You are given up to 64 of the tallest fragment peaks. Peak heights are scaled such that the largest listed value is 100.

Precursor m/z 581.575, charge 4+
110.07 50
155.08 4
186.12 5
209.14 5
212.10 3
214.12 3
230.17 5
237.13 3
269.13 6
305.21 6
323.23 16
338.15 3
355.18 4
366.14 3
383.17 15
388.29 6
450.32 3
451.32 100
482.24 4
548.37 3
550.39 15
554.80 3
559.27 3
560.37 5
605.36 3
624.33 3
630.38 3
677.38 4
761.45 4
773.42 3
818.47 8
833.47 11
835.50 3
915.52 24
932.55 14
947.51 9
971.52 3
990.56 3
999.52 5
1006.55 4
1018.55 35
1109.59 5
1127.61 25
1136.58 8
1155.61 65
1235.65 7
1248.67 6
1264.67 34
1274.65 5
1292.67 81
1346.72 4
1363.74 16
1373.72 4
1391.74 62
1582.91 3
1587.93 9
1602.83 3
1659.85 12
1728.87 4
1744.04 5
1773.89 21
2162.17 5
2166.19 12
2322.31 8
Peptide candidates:
1. (tmtpro)-VGSLD(cam)NAHHVPGGGNVK(tmtpro) (prob. 0.30)
Observed mass: 2322.271 Da
Explained peaks: {"imm(H)": 110.07, "PG internal": 155.08, "NV-CO internal": 186.12, "HV-CO internal": 209.14, "PGG internal": 212.10, "NV internal": 214.12, "HV internal": 237.13, "PGGG internal": 269.13, "intact tag": 305.21, "PGGGN internal": 383.17, "y_1": 451.32, "PGGGNV internal": 482.24, "y_2": 550.39, "y_5-NH3": 761.45, "y_6-NH3": 818.47, "b_5": 833.47, "y_6": 835.50, "y_7-NH3": 915.52, "y_7": 932.55, "b_6": 947.51, "a_7": 990.56, "b_7": 1018.55, "a_8": 1127.61, "b_8": 1155.61, "a_9": 1264.67, "b_9-H2O": 1274.65, "b_9": 1292.67, "a_10": 1363.74, "b_10-H2O": 1373.72, "b_10": 1391.74, "b_13": 1602.83, "b_14": 1659.85, "b_15": 1773.89}

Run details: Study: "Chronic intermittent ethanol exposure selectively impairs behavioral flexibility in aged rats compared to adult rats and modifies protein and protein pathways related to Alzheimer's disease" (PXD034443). Taxonomy: Rattus norvegicus. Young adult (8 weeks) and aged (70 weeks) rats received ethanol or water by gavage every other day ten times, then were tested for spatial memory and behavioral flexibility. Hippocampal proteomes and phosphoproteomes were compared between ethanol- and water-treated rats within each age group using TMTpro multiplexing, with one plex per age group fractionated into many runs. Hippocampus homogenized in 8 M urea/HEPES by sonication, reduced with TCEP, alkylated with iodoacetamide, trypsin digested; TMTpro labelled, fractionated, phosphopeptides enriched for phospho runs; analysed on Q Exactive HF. Experimental condition: material: hippocampus; time: young adult (8 weeks old at start); tmt mix: ethanol gavage and water gavage rats; fraction: 4. Cleaved with trypsin. Which instrument? Q Exactive HF.